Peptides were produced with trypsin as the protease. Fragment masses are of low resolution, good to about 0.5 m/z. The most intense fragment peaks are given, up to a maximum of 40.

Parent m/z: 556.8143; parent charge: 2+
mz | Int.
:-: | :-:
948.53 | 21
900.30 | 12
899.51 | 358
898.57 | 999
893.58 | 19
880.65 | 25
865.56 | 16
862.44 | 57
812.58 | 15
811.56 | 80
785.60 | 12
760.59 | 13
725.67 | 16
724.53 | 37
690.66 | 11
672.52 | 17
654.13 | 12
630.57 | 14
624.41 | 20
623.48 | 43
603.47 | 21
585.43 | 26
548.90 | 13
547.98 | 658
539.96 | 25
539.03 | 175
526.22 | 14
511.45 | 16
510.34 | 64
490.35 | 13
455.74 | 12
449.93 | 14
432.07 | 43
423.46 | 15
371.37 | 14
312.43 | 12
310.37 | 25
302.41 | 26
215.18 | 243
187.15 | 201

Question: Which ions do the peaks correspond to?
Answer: 310.37 [y_2 +YK], 510.34 [y_4 +SL], 623.48 [y_5 +L], 724.53 [y_6 +T], 811.56 [y_7 +S], 898.57 [y_8 +S], 215.18 [b_2 +TL], 302.41 [b_3 +S], 490.35 [b_5 +ST], 603.47 [b_6 +L], 880.65 [y_8-H2O], 585.43 [b_6-H2O], 948.53 [b_9-H2O], 187.15 [a_2], 547.98 [p-H2O 2+], 511.45 [y_4 13C], 624.41 [y_5 13C], 725.67 [y_6 13C], 812.58 [y_7 13C], 899.51 [y_8 13C]

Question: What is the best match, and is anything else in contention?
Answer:
1) TLSSTLSLYK (99%)

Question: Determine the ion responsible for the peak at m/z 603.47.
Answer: m/z 603.47 is identified as b_6, representing the first 6 residues (TLSSTL), charge 1+.

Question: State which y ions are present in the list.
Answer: y2, y4, y5, y6, y7 and y8.